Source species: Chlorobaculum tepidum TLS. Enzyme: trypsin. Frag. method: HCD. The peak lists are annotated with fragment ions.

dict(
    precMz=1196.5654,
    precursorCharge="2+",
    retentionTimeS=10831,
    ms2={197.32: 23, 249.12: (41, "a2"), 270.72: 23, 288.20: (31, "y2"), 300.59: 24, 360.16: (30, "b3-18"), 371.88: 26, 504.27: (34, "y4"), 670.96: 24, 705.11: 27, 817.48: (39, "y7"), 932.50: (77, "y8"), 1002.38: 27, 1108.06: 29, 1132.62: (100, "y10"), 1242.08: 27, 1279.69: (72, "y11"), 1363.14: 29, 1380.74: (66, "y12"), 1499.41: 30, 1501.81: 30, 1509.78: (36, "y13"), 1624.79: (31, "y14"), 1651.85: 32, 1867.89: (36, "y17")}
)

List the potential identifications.
EFTFGGEDETFSIDTLVSEIR (confidence 99%)

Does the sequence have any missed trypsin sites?
No missed sites.

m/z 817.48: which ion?
The identity of the m/z 817.48 peak is y7: the last 7 residues (TLVSEIR), charge 1+.

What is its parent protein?
CRISPR-associated protein, CT1975 family (CT1975, Q8KB23), residues 321 to 341.

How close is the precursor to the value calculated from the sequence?
Computed m/z 1196.5632, giving +1.9 ppm error.